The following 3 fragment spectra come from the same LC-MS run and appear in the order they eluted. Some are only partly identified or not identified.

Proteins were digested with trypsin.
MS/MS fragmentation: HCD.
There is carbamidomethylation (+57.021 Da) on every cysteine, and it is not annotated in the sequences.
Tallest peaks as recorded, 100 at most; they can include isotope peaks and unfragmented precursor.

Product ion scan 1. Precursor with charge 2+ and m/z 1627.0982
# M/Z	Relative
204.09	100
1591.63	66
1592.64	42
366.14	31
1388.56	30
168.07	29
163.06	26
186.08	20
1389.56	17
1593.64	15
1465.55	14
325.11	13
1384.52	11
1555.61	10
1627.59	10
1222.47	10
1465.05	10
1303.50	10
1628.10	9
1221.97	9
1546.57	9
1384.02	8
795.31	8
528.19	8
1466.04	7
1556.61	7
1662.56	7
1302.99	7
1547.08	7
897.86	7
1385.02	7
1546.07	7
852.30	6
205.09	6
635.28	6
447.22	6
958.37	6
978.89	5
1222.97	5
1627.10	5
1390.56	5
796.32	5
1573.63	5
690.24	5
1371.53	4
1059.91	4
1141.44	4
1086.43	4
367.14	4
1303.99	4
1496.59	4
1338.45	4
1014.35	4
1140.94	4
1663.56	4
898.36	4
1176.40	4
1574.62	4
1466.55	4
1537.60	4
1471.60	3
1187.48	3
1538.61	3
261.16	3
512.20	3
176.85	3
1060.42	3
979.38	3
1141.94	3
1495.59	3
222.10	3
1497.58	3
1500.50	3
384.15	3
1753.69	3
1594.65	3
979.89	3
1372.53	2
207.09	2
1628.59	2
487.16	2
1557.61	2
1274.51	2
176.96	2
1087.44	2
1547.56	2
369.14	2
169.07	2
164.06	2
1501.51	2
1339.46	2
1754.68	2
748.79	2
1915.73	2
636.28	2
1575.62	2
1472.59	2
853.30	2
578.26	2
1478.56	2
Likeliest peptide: NSTGAYCGMGENK plus an N-glycan near 1865 Da; its composition is open
Certainty: fairly high
Assignments:
- 261.16: y2
- 447.22: y4
- 578.26: y5
- 635.28: y6
- 795.31: y7
- 958.37: y8
- 1086.43: y10
- 1187.48: y11
- 1274.51: y12
- 168.07: HexNAc-2H2O oxonium
- 186.08: HexNAc-H2O oxonium
- 204.09: HexNAc oxonium
- 366.14: HexHexNAc oxonium
- 528.19: Hex2HexNAc oxonium
- 897.86: Y2(2+)
- 978.89: Y3(2+)
- 1059.91: Y4(2+)
- 1140.94: Y5(2+)
- 1388.56: Y0
- 1591.63: Y1
- 1627.10: precursor(2+)
- 169.07: HexNAc-2H2O oxonium 13C
- 205.09: HexNAc oxonium 13C
- 367.14: HexHexNAc oxonium 13C
- 636.28: y6 13C
- 796.32: y7 13C
- 898.36: Y2(2+) 13C
- 979.38: Y3(2+) 13C
- 979.89: Y3(2+) 13C2
- 1060.42: Y4(2+) 13C
- 1087.44: y10 13C
- 1141.44: Y5(2+) 13C
- 1141.94: Y5(2+) 13C2
- 1389.56: Y0 13C
- 1390.56: Y0 13C2
- 1592.64: Y1 13C
- 1593.64: Y1 13C2
- 1594.65: Y1 13C3

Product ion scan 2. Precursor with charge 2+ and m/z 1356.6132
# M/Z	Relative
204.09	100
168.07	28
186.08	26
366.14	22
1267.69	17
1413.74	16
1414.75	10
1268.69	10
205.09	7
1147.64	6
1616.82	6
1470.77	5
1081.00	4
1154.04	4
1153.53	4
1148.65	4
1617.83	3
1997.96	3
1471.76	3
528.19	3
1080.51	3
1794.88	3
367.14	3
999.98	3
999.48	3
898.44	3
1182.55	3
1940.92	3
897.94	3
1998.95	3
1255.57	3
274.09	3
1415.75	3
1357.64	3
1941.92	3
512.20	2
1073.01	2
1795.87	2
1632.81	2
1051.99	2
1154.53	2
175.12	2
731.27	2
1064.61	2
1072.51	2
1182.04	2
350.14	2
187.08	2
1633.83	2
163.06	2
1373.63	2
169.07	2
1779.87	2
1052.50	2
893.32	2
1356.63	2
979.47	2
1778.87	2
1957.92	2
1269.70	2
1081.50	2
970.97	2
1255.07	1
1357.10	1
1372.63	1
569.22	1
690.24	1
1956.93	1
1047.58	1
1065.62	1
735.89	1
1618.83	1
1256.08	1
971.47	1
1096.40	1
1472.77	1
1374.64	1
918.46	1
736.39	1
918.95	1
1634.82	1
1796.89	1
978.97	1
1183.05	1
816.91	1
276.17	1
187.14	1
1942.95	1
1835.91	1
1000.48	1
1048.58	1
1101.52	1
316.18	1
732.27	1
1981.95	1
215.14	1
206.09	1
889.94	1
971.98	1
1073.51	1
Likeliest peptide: no peptide assigned

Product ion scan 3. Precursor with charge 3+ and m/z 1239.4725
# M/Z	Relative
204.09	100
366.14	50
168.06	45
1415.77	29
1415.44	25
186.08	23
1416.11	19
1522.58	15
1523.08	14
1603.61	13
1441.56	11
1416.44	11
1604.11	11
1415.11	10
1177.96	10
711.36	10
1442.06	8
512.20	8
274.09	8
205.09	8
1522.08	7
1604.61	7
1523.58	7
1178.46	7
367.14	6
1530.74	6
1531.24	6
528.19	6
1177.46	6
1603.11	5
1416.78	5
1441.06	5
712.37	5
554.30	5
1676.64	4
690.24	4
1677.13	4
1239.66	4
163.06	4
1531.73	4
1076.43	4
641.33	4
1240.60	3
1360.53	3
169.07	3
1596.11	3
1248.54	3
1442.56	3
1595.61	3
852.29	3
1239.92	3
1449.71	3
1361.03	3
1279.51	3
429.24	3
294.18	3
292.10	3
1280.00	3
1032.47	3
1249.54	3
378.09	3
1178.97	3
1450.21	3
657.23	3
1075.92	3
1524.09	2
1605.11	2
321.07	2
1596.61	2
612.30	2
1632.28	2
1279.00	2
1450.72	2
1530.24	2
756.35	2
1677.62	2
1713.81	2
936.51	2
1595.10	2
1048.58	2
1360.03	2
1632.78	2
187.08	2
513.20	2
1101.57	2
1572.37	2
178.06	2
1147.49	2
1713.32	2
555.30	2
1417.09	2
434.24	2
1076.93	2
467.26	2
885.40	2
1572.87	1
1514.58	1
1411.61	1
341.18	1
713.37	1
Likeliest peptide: CCGFTNYTDFEDSPYFK, glycosylated (about 1566 Da of glycan, composition uncertain)
Certainty: fairly high
Assignments:
- 294.18: y2
- 554.30: y4
- 641.33: y5
- 756.35: y6
- 885.40: y7
- 1032.47: y8
- 1147.49: y9
- 1248.54: y10
- 1411.61: y11
- 321.07: b2
- 378.09: b3
- 168.06: HexNAc-2H2O oxonium
- 186.08: HexNAc-H2O oxonium
- 204.09: HexNAc oxonium
- 366.14: HexHexNAc oxonium
- 512.20: HexHexNAcFuc oxonium
- 528.19: Hex2HexNAc oxonium
- 1075.92: Y0(2+)
- 1177.46: Y1(2+)
- 1279.00: Y2(2+)
- 1360.03: Y3(2+)
- 1441.06: Y4(2+)
- 1522.08: Y5(2+)
- 169.07: HexNAc-2H2O oxonium 13C
- 187.08: HexNAc-H2O oxonium 13C
- 205.09: HexNAc oxonium 13C
- 367.14: HexHexNAc oxonium 13C
- 513.20: HexHexNAcFuc oxonium 13C
- 555.30: y4 13C
- 1076.43: Y0(2+) 13C
- 1076.93: Y0(2+) 13C2
- 1177.96: Y1(2+) 13C
- 1178.46: Y1(2+) 13C2
- 1178.97: Y1(2+) 13C3
- 1249.54: y10 13C
- 1279.51: Y2(2+) 13C
- 1280.00: Y2(2+) 13C2
- 1360.53: Y3(2+) 13C
- 1361.03: Y3(2+) 13C2
- 1441.56: Y4(2+) 13C
- 1442.06: Y4(2+) 13C2
- 1442.56: Y4(2+) 13C3
- 1522.58: Y5(2+) 13C
- 1523.08: Y5(2+) 13C2
- 1523.58: Y5(2+) 13C3